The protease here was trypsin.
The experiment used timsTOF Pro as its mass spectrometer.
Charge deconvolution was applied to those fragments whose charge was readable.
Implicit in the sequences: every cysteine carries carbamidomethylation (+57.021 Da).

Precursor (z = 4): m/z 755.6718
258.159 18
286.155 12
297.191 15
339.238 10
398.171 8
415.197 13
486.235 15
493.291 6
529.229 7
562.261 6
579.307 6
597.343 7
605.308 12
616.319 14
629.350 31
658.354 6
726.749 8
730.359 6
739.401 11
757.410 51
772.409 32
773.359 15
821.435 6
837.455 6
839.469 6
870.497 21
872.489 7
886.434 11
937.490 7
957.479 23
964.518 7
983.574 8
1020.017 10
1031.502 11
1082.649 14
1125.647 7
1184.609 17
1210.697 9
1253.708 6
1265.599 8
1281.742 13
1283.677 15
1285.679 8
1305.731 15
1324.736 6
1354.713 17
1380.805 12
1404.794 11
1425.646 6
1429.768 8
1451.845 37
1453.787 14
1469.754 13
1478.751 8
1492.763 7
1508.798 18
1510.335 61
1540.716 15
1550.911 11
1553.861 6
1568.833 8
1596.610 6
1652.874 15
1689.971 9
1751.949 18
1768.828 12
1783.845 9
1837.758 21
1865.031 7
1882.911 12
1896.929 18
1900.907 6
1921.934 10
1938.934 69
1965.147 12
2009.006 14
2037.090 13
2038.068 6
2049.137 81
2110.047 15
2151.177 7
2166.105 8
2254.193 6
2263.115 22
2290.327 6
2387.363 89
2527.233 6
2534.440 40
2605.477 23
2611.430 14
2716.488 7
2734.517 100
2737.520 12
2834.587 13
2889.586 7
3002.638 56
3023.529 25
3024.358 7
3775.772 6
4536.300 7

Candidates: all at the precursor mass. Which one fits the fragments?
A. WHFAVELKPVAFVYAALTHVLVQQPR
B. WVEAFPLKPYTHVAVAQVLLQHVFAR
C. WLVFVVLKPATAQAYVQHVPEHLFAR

Result: B, WVEAFPLKPYTHVAVAQVLLQHVFAR.

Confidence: 0.99
Explained peaks:
mz,ion
629.350,y5
757.410,y6
870.497,y7
983.574,y8
1082.649,y9
1210.697,y10
1281.742,y11
1380.805,y12
1451.845,y13
1550.911,y14
2049.137,y18
2290.327,y20
2387.363,y21
2534.440,y22
2605.477,y23
2734.517,y24
286.155,b2
415.197,b3
486.235,b4
730.359,b6
1469.754,b12
1568.833,b13
2037.090,b18
597.343,y10-17^2
2716.488,y24-18
1305.731,b23-17^2
258.159,a2
1510.335,prec^2
339.238,int. PLK